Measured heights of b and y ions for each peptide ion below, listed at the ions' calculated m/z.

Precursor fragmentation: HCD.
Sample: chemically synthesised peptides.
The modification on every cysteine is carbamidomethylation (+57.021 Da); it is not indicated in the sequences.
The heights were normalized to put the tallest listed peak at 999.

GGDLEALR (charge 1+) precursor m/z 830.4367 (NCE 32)
```
175.119	529 <y1>
230.077	130 <b3>
288.203	40 <y2>
343.161	100 <b4>
359.240	330 <y3>
472.204	150 <b5>
488.283	40 <y4>
543.241	200 <b6>
601.367	999 <y5>
656.325	50 <b7>
716.394	60 <y6>
```

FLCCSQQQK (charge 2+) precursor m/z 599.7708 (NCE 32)
```
147.113	90 <y1>
261.160	230 <b2>
275.171	70 <y2>
389.679	10 <y6²⁺>
403.230	80 <y3>
421.190	110 <b3>
469.695	350 <y7²⁺>
526.237	70 <y8²⁺>
531.289	60 <y4>
618.321	320 <y5>
778.351	500 <y6>
796.312	10 <b6>
938.382	999 <y7>
1051.466	100 <y8>
```

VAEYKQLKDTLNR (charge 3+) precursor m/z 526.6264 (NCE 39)
```
171.113	470 <b2>
175.119	320 <y1>
289.162	140 <y2>
300.155	80 <b3>
373.711	60 <y6²⁺>
402.246	150 <y3>
430.253	20 <y7²⁺>
494.283	90 <y8²⁺>
503.294	999 <y4>
558.330	400 <y9²⁺>
591.314	10 <b5>
618.321	919 <y5>
639.862	340 <y10²⁺>
704.383	150 <y11²⁺>
719.372	30 <b6>
739.902	310 <y12²⁺>
746.416	699 <y6>
859.500	709 <y7>
987.558	569 <y8>
1115.653	130 <y9>
1278.716	30 <y10>
```